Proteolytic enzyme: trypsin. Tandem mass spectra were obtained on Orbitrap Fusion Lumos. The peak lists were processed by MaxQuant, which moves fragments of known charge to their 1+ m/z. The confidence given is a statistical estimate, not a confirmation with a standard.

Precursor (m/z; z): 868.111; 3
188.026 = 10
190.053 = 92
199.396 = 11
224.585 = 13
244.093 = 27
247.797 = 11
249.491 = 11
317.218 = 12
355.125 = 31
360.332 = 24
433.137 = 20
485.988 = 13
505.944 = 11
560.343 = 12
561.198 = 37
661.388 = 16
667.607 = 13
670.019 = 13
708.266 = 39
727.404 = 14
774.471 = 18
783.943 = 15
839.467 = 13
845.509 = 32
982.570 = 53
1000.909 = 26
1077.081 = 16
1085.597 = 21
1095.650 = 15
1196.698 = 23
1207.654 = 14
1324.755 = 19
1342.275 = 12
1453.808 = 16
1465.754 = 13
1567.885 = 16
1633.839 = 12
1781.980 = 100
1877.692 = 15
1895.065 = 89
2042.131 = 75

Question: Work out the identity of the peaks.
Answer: 317.218 y3 +GLK, 560.343 y6 +SGV, 661.388 y7 +T, 774.471 y8 +I, 845.509 y9 +A, 982.570 y10 +H, 1095.650 y11 +L, 1196.698 y12 +T, 1324.755 y13 +Q, 1453.808 y14 +E, 727.404 y14^2, 783.943 y15^2 +L, 1781.980 y17 +SQ, 1895.065 y18 +L, 2042.131 y19 +F, 1085.597 y20^2 +Q, 190.053 b1 +[Acetyl]-M[Oxidation], 433.137 b3 +DQ, 561.198 b4 +Q, 708.266 b5 +F, 839.467 y16-NH3^2, 1077.081 y20-NH3^2, 244.093 internal-DQ

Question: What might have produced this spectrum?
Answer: [Acetyl]-M[Oxidation]DQQFLSQLEQTLHAITSGVGLK (prob. 0.99)

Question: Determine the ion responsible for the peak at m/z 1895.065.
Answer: m/z 1895.065 is labelled y18, which refers to the last 18 residues (LSQLEQTLHAITSGVGLK), charge 1+.

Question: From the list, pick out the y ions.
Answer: y3, y6, y7, y8, y9, y10, y11, y12, y13, y14, y15, y17, y18, y19 and y20.

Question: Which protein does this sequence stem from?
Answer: Importin subunit beta-4 (KAP123, P40069), residues 1 to 23.